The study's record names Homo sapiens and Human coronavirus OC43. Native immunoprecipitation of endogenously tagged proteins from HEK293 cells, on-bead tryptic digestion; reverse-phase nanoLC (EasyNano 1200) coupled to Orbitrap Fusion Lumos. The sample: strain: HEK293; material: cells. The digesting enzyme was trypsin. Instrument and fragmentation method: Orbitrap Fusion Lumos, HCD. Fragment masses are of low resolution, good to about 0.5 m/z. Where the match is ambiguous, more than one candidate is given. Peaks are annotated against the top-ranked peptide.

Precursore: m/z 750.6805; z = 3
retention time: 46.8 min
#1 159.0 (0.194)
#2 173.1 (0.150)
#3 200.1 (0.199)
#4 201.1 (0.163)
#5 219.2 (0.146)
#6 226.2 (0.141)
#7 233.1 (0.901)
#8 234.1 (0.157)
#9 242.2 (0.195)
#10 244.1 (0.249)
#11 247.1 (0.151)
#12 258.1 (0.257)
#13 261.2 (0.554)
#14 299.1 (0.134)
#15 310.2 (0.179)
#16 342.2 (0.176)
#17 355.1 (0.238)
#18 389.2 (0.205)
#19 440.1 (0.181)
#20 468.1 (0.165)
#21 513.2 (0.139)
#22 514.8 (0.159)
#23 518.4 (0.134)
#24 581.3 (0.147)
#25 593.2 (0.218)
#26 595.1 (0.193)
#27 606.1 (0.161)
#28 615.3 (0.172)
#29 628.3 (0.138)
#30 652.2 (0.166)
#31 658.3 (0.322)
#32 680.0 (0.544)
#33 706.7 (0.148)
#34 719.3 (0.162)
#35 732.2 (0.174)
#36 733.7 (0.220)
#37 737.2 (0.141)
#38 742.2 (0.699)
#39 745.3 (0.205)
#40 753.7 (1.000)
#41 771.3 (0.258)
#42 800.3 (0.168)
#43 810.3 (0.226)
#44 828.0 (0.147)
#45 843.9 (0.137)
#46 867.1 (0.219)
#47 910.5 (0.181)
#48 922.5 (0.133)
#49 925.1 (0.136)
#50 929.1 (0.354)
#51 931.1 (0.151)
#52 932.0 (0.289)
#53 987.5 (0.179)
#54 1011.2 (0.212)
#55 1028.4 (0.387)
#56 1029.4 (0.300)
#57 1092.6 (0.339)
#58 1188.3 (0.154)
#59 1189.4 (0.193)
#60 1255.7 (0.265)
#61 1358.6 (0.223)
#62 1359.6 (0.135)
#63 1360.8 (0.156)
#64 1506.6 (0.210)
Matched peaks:
m/z 233.1: a2
m/z 261.2: y2 or b2
m/z 389.2: b3
m/z 514.8: y8 2+
m/z 595.1: y9 2+
m/z 615.3: b5-NH3
m/z 680.0: y11 2+
m/z 719.3: y6-H2O
m/z 737.2: y6
m/z 753.7: y12 2+
m/z 810.3: y13 2+
m/z 867.1: y14 2+
m/z 922.5: y15-H2O 2+
m/z 929.1: b15-H2O 2+
m/z 1028.4: y8
m/z 1029.4: y8 M+1
m/z 1358.6: y11
m/z 1359.6: y11 M+1
Proposed peptide: FIQENIFGIC[+57.0215]PH[+57.0215]MTEDNK
How sure: likely
Neutral mass: 2249.020 Da